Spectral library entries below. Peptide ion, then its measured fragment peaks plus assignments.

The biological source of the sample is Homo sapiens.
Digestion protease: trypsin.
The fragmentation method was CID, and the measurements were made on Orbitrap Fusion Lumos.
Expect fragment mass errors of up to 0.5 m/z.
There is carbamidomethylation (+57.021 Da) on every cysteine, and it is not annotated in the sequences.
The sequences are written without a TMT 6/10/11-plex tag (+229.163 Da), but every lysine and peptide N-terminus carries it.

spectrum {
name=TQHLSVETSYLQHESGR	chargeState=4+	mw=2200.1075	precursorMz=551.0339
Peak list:
[284.67:11]
[293.25:5]
[298.74:28] "b3 2+"
[319.21:5] "y3"
[341.37:5]
[348.49:4]
[355.28:23] "b4 2+"
[389.88:13]
[398.87:19] "b5 2+"
[425.36:3]
[439.38:11]
[448.33:12] "y4 or b6 2+"
[459.34:19] "b2"
[460.25:2] "b2 isotope"
[495.35:3] "y8 2+"
[503.99:3]
[505.12:3]
[512.92:10] "b7 2+"
[518.35:2]
[523.09:3]
[524.23:2]
[527.08:6]
[529.79:16] "y9-H2O 2+"
[531.11:3]
[533.20:7]
[536.13:5]
[539.06:22] "y9 2+"
[542.35:14]
[545.18:4]
[563.43:2]
[568.46:3]
[575.93:3]
[579.44:3]
[581.65:3]
[585.38:19] "y5"
[588.82:7]
[589.45:19] "y10 2+"
[596.40:32] "b3"
[597.34:4] "b3 isotope"
[597.96:9] "b9-H2O 2+"
[607.00:4]
[622.40:2]
[628.51:4]
[644.82:6]
[645.45:4]
[654.01:25] "y11 2+"
[670.44:3]
[674.57:4]
[679.49:16] "b10-H2O 2+"
[682.24:2]
[688.55:4]
[694.56:2]
[703.57:23] "y12 2+"
[713.39:7] "y6"
[734.57:6]
[738.07:11] "y13-H2O 2+"
[739.02:2]
[745.07:3]
[747.10:100] "y13 2+"
[748.72:4]
[794.61:3]
[803.64:13] "y14 2+"
[808.87:2]
[826.42:4] "y7"
}
Conf.: high

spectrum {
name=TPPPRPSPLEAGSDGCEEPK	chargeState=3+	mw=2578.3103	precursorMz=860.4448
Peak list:
[303.26:3] "a1"
[331.26:15] "b1"
[376.33:3] "y1"
[473.33:27] "y2"
[474.33:8] "y2 isotope"
[584.52:5] "y3-H2O"
[589.73:4]
[602.45:4] "y3"
[631.35:16]
[632.36:10]
[651.69:20] "b10 2+"
[687.34:5]
[696.29:9]
[696.90:6]
[731.54:4] "y4"
[745.30:8]
[746.43:5]
[750.72:11] "y19 3+ or b13-NH3 2+"
[794.91:3]
[797.19:4]
[807.78:9]
[816.83:74] "b14 2+"
[830.52:5]
[840.16:5]
[842.98:3]
[843.99:3]
[845.31:3] "b15 2+"
[846.27:12]
[848.86:5]
[909.53:3]
[917.99:5]
[918.73:3]
[925.27:4] "b16 2+"
[948.57:36] "y6"
[949.53:18] "y6 isotope"
[966.12:5]
[975.34:10]
[990.04:9]
[1028.70:3]
[1046.88:3]
[1053.95:9] "b18 2+"
[1054.56:30]
[1076.92:7] "y18 2+"
[1116.72:13]
[1125.57:100]
[1126.85:6]
[1176.07:7]
[1178.67:4]
[1189.66:5] "y9-H2O"
[1194.20:10]
[1195.64:7]
[1203.24:5]
[1207.64:4] "y9"
[1211.85:25]
[1212.94:13]
[1213.66:8]
[1278.69:6] "y10"
[1279.68:5] "y10 isotope"
[1301.76:9] "b10"
[1302.74:10]
[1390.73:3]
[1391.75:5]
[1777.88:4]
[1981.99:4]
}
Conf.: high